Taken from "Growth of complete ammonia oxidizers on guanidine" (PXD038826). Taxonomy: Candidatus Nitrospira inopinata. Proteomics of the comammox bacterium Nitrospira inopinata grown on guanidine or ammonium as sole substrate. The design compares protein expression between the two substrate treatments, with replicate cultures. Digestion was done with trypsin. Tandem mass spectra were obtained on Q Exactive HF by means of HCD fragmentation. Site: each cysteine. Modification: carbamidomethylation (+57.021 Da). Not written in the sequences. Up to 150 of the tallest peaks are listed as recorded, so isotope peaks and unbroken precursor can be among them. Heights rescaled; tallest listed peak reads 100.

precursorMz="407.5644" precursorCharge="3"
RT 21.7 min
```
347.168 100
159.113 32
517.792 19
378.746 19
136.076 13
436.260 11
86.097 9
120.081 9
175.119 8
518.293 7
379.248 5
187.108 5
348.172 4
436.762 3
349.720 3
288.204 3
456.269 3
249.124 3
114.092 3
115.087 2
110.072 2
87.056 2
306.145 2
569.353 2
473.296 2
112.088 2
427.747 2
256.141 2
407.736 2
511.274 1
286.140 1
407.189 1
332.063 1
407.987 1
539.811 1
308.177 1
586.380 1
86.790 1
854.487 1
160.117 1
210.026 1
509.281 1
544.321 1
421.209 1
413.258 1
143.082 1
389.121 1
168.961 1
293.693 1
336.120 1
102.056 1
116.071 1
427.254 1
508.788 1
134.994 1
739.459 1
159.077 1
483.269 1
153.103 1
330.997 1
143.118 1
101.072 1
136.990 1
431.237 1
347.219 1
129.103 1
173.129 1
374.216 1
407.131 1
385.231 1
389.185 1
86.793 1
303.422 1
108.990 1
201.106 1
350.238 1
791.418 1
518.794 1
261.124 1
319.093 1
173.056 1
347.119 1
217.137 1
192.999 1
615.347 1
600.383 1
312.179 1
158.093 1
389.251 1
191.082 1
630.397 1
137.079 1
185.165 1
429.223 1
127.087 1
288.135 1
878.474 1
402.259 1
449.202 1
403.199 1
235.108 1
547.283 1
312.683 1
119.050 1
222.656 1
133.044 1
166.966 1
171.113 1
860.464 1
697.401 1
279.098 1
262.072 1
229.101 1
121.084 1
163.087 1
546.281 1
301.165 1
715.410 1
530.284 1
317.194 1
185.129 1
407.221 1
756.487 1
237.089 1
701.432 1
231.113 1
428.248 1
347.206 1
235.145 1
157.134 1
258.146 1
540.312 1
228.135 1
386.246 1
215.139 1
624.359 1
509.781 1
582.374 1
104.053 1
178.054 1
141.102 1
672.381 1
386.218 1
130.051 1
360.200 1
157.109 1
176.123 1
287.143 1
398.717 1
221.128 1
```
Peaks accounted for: y1+ +R at 175.119 | y3+ +AR at 402.259 | y4+ +A at 473.296 | y5+ +I at 586.380 | y5++ at 293.693 | y6++ +L at 350.238 | y7+ +G at 756.487 | y7++ at 378.746 | y8++ +D at 436.260 | y9++ +Y at 517.792 | b2+ +SV at 187.108 | y1-H2O+ at 157.109 | y1-NH3+ at 158.093 | y3-NH3+ at 385.231 | y4-NH3+ at 456.269 | y5-NH3+ at 569.353 | y7-NH3+ at 739.459 | y8-NH3+ at 854.487 | y8-H2O++ at 427.254 | y8-NH3++ at 427.747 | y9-H2O++ at 508.788 | y9-NH3++ at 509.281 | a2+ at 159.113 | internal AA-CO at 115.087 | internal AA at 143.082 | internal GL-CO at 143.118 | internal IA-CO at 157.134 | internal GL at 171.113 | internal DG at 173.056 | internal IA at 185.129 | internal YD at 279.098 | internal DGL at 286.140 | internal YDG at 336.120 | internal YDGL at 449.202 | imm(L/I) at 86.097 | imm(R-NH3) at 112.088 | imm(Y) at 136.076 | imm(Y) isotope at 137.079 | a2+ isotope at 160.117 | y1+ isotope at 176.123 | internal DGL isotope at 287.143 | y7++ isotope at 379.248 | y8-NH3++ isotope at 428.248 | y8++ isotope at 436.762 | y9-NH3++ isotope at 509.781 | y9++ isotope at 518.293 | y9++ 2nd isotope at 518.794
Peptide call: SVYDGLIAARR (99%)
Calculated mass: 1219.6673 Da; Precursor error: +3.3 ppm; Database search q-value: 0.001; Protein: Proteasome subunit beta (prcB, A0A0S4KUX8); Residues: 265-275; Taxon: Candidatus Nitrospira; Measured neutral mass: 1219.671 Da